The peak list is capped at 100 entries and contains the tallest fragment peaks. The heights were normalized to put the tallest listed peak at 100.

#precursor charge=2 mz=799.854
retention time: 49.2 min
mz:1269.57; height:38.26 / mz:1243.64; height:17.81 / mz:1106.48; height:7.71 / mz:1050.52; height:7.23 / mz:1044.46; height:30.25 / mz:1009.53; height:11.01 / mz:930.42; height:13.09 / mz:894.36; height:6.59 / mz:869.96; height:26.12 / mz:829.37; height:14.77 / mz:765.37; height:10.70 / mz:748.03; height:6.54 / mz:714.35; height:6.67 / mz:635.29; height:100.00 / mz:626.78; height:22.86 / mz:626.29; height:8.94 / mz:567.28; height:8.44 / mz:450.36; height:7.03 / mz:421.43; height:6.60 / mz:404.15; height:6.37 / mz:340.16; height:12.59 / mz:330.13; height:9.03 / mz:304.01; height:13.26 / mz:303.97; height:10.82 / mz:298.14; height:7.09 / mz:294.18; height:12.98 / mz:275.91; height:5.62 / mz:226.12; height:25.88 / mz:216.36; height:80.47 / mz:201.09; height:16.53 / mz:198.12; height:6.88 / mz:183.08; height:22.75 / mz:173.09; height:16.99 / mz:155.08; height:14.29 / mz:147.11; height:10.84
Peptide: EAEPQNTDFSGEFK [0.99]
Formula: C69H99N17O27 | Monoisotopic mass: 1597.6896 Da | Explained intensity: 62% | Precursor neutral mass: 1597.693 Da
Fragment matches: 147.11 = y(1); 294.18 = y(2); 567.28 = y(5); 714.35 = y(6); 829.37 = y(7); 930.42 = y(8); 1044.46 = y(9); 1269.57 = y(11); 635.29 = y(11)++; 201.09 = b(2); 330.13 = b(3); 626.29 = y(11)-H2O++; 626.78 = y(11)-NH3++; 183.08 = b(2)-H2O; 173.09 = a(2); 198.12 = int. PQ-CO; 226.12 = int. PQ; 298.14 = int. AEP; 340.16 = int. PQN

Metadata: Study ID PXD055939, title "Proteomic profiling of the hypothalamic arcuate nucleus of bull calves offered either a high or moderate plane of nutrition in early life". This sample is of Bos taurus origin. The study asks how a high versus moderate plane of nutrition from 2 to 12 weeks of age affects the proteome of the hypothalamic arcuate nucleus in dairy bull calves, in the context of earlier reproductive development. Arcuate nucleus tissue was collected at 12 weeks of age from calves in both diet groups and analysed by label-free proteomics, alongside miRNA and mRNA sequencing. Tissue homogenised with beads, protein extracted and digested with the PreOmics iST kit; peptides in 3% acetonitrile/0.1% formic acid analysed by label-free nanoLC-MS/MS on an M-Class UPLC coupled to a Q Exactive HF-X; MaxQuant/Andromeda search. The sample: material: hypothalamic arcuate nucleus. Protein digestion was performed with trypsin. Ion dissociation was performed by HCD.